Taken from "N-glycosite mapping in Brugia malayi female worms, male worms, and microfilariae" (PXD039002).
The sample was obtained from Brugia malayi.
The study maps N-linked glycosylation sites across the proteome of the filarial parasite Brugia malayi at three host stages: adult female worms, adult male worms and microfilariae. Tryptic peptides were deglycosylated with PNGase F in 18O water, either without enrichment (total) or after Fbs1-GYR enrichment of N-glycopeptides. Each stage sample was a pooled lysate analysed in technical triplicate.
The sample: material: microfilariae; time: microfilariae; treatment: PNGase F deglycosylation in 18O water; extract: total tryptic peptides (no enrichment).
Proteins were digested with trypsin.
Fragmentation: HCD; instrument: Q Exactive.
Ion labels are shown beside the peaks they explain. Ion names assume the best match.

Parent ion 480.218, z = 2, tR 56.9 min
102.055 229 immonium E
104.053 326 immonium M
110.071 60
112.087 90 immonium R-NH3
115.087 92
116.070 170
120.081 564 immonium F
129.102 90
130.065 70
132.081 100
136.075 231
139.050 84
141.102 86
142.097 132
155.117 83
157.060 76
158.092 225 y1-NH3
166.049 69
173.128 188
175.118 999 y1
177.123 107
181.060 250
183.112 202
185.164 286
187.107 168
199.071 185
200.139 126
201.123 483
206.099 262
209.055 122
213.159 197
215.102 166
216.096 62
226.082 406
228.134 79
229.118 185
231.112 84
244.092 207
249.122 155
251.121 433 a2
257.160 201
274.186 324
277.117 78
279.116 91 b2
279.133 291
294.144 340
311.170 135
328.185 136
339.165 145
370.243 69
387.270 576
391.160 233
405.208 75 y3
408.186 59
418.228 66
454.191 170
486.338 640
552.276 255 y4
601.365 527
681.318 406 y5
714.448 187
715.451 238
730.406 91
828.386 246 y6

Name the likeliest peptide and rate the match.
MFEFTER
Certainty: secure
Other possibilities: none found

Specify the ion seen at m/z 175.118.
The ion at m/z 175.118 is y1, corresponding to the last residue (R), charge 1+.